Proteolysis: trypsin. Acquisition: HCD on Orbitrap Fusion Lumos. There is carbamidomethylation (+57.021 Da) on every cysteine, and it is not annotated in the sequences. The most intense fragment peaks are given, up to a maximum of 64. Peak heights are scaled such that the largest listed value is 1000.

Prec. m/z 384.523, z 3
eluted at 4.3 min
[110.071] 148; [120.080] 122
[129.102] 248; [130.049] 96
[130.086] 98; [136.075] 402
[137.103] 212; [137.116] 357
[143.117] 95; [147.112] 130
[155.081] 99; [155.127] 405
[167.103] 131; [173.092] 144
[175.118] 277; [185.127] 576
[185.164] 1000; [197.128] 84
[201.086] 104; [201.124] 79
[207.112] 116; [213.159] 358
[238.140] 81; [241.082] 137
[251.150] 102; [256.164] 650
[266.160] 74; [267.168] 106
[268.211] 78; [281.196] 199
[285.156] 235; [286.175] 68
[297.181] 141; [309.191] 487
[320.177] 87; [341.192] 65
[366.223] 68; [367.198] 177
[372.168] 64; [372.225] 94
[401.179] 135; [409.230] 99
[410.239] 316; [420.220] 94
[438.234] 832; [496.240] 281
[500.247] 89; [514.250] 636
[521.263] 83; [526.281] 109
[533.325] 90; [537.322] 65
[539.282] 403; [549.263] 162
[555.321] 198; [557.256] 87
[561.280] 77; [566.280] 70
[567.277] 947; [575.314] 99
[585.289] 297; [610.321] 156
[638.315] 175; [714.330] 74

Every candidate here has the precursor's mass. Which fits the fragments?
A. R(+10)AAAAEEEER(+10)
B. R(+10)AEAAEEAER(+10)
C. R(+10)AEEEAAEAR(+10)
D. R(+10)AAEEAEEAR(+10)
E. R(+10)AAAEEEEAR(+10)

D. Matching the b and y ions to the spectrum gives 2 for A, 6 for B, 4 for C, 9 for D and 5 for E.

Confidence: 0.99
Peak annotations:
mz,ion
567.28,b5
438.23,b4
256.16,y2
514.25,y4
185.13,y1
309.19,b3
539.28,a5
410.24,a4
585.29,y5
496.24,y4-H2O
281.20,a3
367.20,y3-H2O
638.32,b6
549.26,b5-H2O
610.32,a6
173.09,internal AE-CO
201.09,internal AE
420.22,b4-H2O
714.33,y6